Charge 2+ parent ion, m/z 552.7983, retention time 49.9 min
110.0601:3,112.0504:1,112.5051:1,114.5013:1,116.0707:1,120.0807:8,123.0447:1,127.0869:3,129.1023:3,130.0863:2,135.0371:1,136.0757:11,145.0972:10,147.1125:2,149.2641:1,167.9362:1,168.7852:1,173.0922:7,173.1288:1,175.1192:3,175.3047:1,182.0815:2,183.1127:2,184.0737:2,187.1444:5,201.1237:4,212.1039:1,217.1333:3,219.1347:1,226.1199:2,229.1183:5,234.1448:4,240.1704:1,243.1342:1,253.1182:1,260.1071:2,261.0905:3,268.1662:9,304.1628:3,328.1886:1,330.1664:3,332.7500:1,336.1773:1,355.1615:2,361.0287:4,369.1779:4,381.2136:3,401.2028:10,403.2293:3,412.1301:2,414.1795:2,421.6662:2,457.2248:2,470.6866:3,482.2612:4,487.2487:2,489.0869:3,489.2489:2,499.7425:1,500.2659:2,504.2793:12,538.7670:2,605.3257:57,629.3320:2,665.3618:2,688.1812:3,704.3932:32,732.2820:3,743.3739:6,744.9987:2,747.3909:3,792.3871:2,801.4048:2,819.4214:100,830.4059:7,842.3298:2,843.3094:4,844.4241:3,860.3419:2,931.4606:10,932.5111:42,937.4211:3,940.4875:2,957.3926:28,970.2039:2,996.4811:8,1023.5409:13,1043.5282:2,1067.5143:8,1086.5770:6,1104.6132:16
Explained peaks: y1 +R at 175.1192 | y2 +E at 304.1628 | y3 +V at 403.2293 | y4 +T at 504.2793 | y5 +T at 605.3257 | y6 +V at 704.3932 | y7 +D at 819.4214 | y8 +I at 932.5111 | b2 +AT at 173.0922 | b4 +ID at 401.2028 | y4-NH3 at 487.2487 | y7-H2O at 801.4048 | b3-H2O at 268.1662 | b5-H2O at 482.2612 | a2 at 145.0972 | VT-CO internal at 173.1288 | VT-H2O internal at 183.1127 | VT internal at 201.1237 | ID internal at 229.1183 | IDV internal at 328.1886 | TID internal at 330.1664
Interpretation: ATIDVTTVER
Confidence in the match: 99%
PTMs: none
Elemental formula: C46H81N13O18
Monoisotopic mass: 1103.5823 Da
Intensity explained: 56%
Bond coverage: 8 of 9
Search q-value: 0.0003
Species: Homo sapiens

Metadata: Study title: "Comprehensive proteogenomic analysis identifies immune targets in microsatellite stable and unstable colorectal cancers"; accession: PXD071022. Sample source (organism): Homo sapiens. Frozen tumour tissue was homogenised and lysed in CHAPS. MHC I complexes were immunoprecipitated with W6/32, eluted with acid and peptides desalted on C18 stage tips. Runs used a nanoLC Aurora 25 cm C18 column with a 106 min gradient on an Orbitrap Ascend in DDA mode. Conditions of this sample: material: primary tumor tissue (colon); clinical group: gastrointestinal stromal tumor; extract: HLA class I peptides (W6/32 immunoprecipitation). No digest: the peptides were measured without adding a protease. Instrument used: Orbitrap Ascend.